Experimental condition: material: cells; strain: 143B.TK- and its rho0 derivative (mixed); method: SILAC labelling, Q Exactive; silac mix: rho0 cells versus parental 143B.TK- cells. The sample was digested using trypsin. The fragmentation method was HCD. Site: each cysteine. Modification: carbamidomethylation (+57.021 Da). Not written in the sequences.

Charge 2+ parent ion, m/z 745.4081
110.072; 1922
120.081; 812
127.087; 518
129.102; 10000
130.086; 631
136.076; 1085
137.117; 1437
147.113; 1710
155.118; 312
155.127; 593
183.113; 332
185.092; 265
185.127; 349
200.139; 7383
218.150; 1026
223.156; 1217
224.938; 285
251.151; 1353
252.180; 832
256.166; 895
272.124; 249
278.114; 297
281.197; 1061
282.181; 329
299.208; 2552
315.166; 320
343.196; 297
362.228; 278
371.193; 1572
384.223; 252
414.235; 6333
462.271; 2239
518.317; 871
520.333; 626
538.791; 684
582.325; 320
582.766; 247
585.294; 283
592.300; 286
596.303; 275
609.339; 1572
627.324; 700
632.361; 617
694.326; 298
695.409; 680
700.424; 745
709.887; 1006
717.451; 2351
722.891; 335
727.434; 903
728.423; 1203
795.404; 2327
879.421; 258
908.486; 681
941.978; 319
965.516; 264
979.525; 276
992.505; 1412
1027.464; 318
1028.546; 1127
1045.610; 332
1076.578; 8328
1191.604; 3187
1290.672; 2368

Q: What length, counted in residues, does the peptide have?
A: Peptide length = 14 residues.

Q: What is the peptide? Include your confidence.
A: AKVDPALGEFPFAK 0.99

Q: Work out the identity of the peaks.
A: y1 (147.113), y2 (218.150), y4 (462.271), y5 (609.339), y7 (795.404), y8 (908.486), y9 (979.525), y10 (1076.578), y10²⁺ (538.791), y11 (1191.604), y11²⁺ (596.303), y12 (1290.672), y13²⁺ (709.887), b2 (200.139), b3 (299.208), b4 (414.235), b6 (582.325), b7 (695.409), b10 (1028.546), y1-H2O (129.102), y1-NH3 (130.086), b2-NH3 (183.113), b3-H2O (281.197), b3-NH3 (282.181), int. AL (185.127), int. KVD (343.196), int. ALGE (371.193), F immonium (120.081)

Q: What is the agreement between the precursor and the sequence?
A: Calculated m/z: 745.4061; error: +2.7 ppm.

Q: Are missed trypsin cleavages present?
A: The peptide has 1, after K2.

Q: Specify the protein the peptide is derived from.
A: Zinc finger CCHC domain-containing protein 9 (ZCCHC9, Q8N567), residues 172 to 185.